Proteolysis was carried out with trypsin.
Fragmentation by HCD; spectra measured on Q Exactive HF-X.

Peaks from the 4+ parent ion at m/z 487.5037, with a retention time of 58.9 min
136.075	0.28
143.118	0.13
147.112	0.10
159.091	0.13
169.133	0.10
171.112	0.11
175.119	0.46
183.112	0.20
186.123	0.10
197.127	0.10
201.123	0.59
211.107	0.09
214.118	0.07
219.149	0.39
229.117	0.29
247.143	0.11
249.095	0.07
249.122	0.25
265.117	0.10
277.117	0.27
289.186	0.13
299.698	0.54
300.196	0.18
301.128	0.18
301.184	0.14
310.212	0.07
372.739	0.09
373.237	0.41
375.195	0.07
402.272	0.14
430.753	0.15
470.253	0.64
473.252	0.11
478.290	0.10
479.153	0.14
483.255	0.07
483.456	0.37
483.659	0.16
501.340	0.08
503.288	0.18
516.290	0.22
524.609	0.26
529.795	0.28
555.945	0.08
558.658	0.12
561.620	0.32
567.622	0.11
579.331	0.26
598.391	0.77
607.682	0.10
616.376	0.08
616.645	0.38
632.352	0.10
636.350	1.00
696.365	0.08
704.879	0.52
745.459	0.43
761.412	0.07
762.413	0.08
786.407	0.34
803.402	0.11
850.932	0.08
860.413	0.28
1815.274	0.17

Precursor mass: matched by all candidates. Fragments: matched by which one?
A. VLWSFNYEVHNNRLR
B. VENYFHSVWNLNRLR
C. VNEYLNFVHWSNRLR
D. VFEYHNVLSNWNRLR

VFEYHNVLSNWNRLR, candidate D.

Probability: 99%
Peak annotations: 636.350 -> y10^2 | 470.253 -> y11^3 | 704.879 -> y11^2 | 175.119 -> y1 | 219.149 -> a2 | 616.645 -> y14^3 | 786.407 -> y12^2 | 136.075 -> imm. Y | 529.795 -> y8^2 | 579.331 -> y9^2 | 524.609 -> y12^3 | 159.091 -> imm. W | 247.143 -> b2 | 473.252 -> y7^2 | 567.622 -> y13^3 | 850.932 -> y13^2 | 696.365 -> y11-NH3^2
Further peaks fit a co-eluting peptide: EVFPVLAAK [z=2] - 147.112 -> y1 | 229.117 -> b2 | 289.186 -> y3 | 402.272 -> y4 | 501.340 -> y5 | 598.391 -> y6 | 745.459 -> y7